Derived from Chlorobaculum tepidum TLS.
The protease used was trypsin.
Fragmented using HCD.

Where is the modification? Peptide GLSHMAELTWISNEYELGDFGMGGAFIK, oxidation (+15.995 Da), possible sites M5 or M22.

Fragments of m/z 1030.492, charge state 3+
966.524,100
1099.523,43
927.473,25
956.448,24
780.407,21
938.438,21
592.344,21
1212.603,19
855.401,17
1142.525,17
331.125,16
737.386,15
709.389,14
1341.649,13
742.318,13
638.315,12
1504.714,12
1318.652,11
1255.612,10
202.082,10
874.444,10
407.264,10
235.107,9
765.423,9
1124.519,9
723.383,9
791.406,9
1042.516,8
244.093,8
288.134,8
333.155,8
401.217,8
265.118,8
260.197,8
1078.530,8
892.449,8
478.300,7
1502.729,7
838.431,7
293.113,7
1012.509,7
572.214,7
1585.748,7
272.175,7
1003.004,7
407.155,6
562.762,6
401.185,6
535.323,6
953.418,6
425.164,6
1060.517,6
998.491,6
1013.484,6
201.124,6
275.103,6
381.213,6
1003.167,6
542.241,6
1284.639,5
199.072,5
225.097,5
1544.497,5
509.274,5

It sits on M5: GLSHM[+15.9949]AELTWISNEYELGDFGMGGAFIK. ion(s): y9 at 927.473, b9 at 956.448 and y11 at 1099.523 | fits: M5 | does not fit: M22.

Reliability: 90%
What each peak is: internal LS at 201.12 | internal SN at 202.08 | internal SH at 225.10 | internal NE at 244.09 | y2 at 260.20 | internal EY-CO at 265.12 | internal EY-H2O at 275.10 | internal TW at 288.13 | internal EY at 293.11 | internal SNE at 331.13 | internal GGAF at 333.16 | internal LTW at 401.22 | internal NEY at 407.16 | y3 at 407.26 | y4 at 478.30 | y5 at 535.32 | b5 at 542.24 | b10-H2O^2 at 562.76 | y6 at 592.34 | y7 at 723.38 | b7 at 742.32 | y8 at 780.41 | b8-CH4SO at 791.41 | b8 at 855.40 | b9-CH4SO at 892.45 | y9 at 927.47 | b9-H2O at 938.44 | b9 at 956.45 | b10-CH4SO at 1078.53 | y11 at 1099.52 | b10-H2O at 1124.52 | b10 at 1142.53 | y12 at 1212.60 | b11 at 1255.61 | y13 at 1341.65 | y14 at 1504.71